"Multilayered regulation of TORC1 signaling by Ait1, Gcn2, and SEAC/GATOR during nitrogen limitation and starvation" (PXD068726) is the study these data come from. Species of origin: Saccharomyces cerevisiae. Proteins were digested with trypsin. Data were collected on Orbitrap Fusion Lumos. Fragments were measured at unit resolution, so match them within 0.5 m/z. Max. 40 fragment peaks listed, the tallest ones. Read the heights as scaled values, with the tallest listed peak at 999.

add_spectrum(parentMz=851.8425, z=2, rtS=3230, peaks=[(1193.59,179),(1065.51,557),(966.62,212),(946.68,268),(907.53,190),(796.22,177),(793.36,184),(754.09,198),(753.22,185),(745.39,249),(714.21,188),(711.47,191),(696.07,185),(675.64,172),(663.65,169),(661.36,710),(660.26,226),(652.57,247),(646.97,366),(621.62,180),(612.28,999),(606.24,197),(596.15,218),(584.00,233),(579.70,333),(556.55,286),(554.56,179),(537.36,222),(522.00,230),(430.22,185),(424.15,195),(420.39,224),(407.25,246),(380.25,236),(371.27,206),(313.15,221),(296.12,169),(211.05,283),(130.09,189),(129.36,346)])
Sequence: VQS(ph)DQGTEDQQMEK - fairly confident, 90%
PTMs: phosphorylation on S3
Elemental formula: C63H104N19O32PS
Calculated monoisotopic mass: 1701.6553 Da
Precursor error: +8.9 ppm
Share of listed intensity explained: 17%
Backbone bonds with an ion: 4 of 13
Protein match: Postreplication repair E3 ubiquitin-protein ligase RAD18 (RAD18, P10862)
Residues: 429-442
Peak assignments: y9 = 1065.51, b2-NH3 = 211.05, y3 = 407.25, y7 = 907.53, y1-NH3 = 130.09, y10 = 1193.59, b7 = 796.22